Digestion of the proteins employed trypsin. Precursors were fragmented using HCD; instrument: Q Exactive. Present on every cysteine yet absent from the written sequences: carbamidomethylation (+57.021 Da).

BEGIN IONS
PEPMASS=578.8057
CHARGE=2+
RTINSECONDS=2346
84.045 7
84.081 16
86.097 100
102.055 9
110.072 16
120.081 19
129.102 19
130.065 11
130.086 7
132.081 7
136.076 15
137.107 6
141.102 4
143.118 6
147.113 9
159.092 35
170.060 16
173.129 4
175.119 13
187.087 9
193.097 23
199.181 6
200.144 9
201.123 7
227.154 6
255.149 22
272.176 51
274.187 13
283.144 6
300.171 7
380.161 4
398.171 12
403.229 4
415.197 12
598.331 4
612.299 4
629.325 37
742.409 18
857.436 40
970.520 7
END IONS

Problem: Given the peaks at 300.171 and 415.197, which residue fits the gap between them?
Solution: The gap comes to 115.026. The residue that fits is aspartate (D), residue mass 115.027.

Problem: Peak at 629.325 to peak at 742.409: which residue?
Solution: Here the gap is 113.084, a match for leucine or isoleucine (L/I) with its residue mass of 113.084.

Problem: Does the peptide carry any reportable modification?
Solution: No, none to report.

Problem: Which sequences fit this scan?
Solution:
* WIDIPEEVR | 0.99

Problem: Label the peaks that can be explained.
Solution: 175.119 -> y1, 274.187 -> y2, 403.229 -> y3, 629.325 -> y5, 742.409 -> y6, 857.436 -> y7, 970.520 -> y8, 300.171 -> b2, 415.197 -> b3, 612.299 -> y5-NH3, 272.176 -> a2, 84.045 -> imm(E-H2O), 86.097 -> imm(L/I), 102.055 -> imm(E), 159.092 -> imm(W)

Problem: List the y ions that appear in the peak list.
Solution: y1, y2, y3, y5, y6, y7 and y8.

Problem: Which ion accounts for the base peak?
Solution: The peak at m/z 86.097 belongs to imm(L/I), i.e. the immonium ion of leucine or isoleucine.

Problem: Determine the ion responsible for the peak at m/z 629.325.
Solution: The annotation at m/z 629.325 is y5, which stands for the last 5 residues (PEEVR), charge 1+.